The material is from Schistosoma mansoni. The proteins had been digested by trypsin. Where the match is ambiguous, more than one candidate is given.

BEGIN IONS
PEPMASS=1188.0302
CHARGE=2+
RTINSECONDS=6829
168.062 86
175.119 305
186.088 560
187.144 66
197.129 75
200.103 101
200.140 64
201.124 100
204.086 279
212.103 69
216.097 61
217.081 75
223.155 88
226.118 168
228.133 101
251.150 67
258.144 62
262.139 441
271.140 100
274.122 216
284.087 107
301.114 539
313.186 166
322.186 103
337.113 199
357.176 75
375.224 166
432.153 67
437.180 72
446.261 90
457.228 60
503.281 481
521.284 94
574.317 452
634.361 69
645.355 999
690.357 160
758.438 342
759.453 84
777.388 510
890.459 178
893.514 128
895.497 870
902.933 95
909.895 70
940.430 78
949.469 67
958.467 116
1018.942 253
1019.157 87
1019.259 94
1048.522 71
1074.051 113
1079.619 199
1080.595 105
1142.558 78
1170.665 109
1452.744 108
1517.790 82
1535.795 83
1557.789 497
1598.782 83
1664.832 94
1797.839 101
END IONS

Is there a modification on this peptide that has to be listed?
Yes, as follows: oxidation on M8.

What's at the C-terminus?
Lysine, symbol K.

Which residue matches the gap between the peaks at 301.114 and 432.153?
They sit 131.039 apart, and that matches methionine (M) (residue mass 131.040).

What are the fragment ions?
y2 +DK 262.139, y3 +I 375.224, y4 +A 446.261, y5 +G 503.281, y6 +A 574.317, y7 +A 645.355, y8 +I 758.438, y9 +H 895.497, y11 +AI 1079.619, y15 1598.782, b2 +NA 186.088, b3 +D 301.114, b4 +M 432.153, b3-NH3 284.087, int. AAG 200.103, int. SE 217.081, int. IH-CO 223.155, int. IH 251.150, int. AAGA 271.140, int. IAAG 313.186, int. AIH 322.186, int. GAID 357.176

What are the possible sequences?
NADMSEEM[Oxidation]QEDAIHIAAGAIDK (confidence 99%)